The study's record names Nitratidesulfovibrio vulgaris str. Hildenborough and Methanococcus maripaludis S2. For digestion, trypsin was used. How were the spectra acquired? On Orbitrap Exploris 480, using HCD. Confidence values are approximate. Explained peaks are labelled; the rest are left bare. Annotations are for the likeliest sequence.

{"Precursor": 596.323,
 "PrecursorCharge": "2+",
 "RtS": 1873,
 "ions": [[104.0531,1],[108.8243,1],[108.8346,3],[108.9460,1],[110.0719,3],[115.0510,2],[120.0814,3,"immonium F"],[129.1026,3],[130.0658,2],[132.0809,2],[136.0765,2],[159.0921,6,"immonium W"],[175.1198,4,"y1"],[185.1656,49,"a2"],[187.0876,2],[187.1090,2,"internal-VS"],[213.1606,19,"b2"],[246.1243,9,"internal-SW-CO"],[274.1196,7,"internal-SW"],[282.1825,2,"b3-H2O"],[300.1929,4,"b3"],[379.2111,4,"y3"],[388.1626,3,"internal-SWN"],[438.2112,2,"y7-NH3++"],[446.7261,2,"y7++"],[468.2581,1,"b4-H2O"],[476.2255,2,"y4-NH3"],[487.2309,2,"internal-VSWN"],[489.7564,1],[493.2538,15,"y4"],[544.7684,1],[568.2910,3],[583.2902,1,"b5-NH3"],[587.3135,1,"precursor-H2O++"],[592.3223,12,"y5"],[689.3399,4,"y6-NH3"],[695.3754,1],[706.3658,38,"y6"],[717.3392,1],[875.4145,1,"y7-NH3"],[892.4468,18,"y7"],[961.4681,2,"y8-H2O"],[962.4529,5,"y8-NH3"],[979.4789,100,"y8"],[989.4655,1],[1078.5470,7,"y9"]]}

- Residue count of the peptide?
  10 residues.

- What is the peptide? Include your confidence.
  LVSWNVNGFR [99%]

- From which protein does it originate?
  Exodeoxyribonuclease III (xth, Q726D2, Nitratidesulfovibrio vulgaris), residues 5 to 14.

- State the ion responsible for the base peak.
  mz=979.4789; ion=y8; description=the last 8 residues (SWNVNGFR), charge 1+

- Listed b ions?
  b2 and b3.

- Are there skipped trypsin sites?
  Zero.